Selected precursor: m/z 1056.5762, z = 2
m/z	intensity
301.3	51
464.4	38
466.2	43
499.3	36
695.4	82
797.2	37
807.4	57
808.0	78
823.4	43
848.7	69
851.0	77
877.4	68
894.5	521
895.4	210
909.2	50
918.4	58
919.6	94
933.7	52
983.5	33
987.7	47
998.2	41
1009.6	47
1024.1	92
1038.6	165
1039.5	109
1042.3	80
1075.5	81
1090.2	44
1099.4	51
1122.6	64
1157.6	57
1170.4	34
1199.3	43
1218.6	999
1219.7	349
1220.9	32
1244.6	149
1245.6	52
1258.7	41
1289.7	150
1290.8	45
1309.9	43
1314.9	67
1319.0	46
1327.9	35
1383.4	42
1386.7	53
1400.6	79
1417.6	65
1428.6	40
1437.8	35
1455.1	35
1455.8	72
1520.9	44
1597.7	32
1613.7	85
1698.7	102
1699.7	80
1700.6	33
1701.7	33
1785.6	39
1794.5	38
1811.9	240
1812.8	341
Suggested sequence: [Delta:H(2)C(2)]-AQSVSPVQAPPPGGSAQLLPGK (confidence 40%)
Peaks accounted for: 1218.6 (y13); 894.5 (b9); 1219.7 (y13+i); 1811.9 (b19); 895.4 (b9+i); 1289.7 (y14); 1698.7 (b18); 1613.7 (y17); 695.4 (b7); 1699.7 (b18+i); 1400.6 (y15-17); 851.0 (y18^2); 877.4 (b9-17); 1417.6 (y15); 1157.6 (a12); 807.4 (y17^2); 1386.7 (b15); 301.3 (y3); 1290.8 (y14+i); 823.4 (b8); 499.3 (b5)

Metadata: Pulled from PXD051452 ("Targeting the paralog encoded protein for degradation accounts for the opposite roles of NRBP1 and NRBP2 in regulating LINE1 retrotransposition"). The sample comes from Homo sapiens. Experimental condition: strain: MCF-7; material: cells; extract: immunoprecipitate, in-gel trypsin digest. Peptides were generated by digestion with trypsin. Expect fragment mass errors of up to 0.5 m/z.